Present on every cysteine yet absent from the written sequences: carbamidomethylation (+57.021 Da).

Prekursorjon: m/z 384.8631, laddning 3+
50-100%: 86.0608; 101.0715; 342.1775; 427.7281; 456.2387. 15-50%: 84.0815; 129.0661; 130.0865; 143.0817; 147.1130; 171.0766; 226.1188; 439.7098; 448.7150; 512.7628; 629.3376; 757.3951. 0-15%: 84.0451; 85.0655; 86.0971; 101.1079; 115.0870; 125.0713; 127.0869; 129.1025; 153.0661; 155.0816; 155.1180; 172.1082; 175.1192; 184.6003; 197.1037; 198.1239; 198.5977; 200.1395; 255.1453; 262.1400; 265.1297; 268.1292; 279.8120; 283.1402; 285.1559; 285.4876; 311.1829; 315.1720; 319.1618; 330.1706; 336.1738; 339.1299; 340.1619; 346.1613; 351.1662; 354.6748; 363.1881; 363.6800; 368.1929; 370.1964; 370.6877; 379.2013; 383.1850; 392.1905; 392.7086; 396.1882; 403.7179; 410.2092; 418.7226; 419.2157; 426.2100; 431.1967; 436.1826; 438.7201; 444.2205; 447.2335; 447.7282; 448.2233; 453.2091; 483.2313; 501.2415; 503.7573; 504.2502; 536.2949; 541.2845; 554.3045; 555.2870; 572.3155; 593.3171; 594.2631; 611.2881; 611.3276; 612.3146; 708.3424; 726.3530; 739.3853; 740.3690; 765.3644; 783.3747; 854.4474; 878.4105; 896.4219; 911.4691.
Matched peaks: {"147.1130": "y1", "262.1400": "y2", "319.1618": "y3", "572.3155": "y5", "629.3376": "y6", "315.1720": "y6 2+", "757.3951": "y7", "379.2013": "y7 2+", "854.4474": "y8", "427.7281": "y8 2+", "911.4691": "y9", "456.2387": "y9 2+", "512.7628": "y10 2+", "342.1775": "y10 3+", "129.0661": "b2", "396.1882": "b5", "129.1025": "y1-H2O", "130.0865": "y1-NH3", "554.3045": "y5-H2O", "555.2870": "y5-NH3", "611.3276": "y6-H2O", "612.3146": "y6-NH3", "739.3853": "y7-H2O", "740.3690": "y7-NH3", "370.1964": "y7-H2O 2+", "370.6877": "y7-NH3 2+", "418.7226": "y8-H2O 2+", "419.2157": "y8-NH3 2+", "447.2335": "y9-H2O 2+", "447.7282": "y9-NH3 2+", "503.7573": "y10-H2O 2+", "504.2502": "y10-NH3 2+", "101.0715": "a2", "368.1929": "a5", "127.0869": "internal GP-CO", "143.0817": "internal P[+15.9949]G-CO", "155.0816": "internal GP", "171.0766": "internal P[+15.9949]G", "198.1239": "internal PQ-CO", "226.1188": "internal PQ", "268.1292": "internal P[+15.9949]GP", "283.1402": "internal GPQ", "311.1829": "internal GPR", "340.1619": "internal GPQG", "426.2100": "internal PRGD", "453.2091": "internal P[+15.9949]GPQG", "536.2949": "internal PQGPR", "593.3171": "internal PQGPRG", "84.0451": "Q-NH3 immonium", "84.0815": "K-NH3 immonium", "101.1079": "K immonium"}
Ranked matches:
1. GAP[+15.9949]GPQGPRGDK 90%
Intensity explained: 70%; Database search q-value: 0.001; Protein's organism: Homo sapiens; Observed mass: 1151.567 Da

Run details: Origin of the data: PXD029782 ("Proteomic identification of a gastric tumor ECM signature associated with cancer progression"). Species: Homo sapiens. The sample was digested using trypsin. MS/MS on Q Exactive, fragmentation by HCD.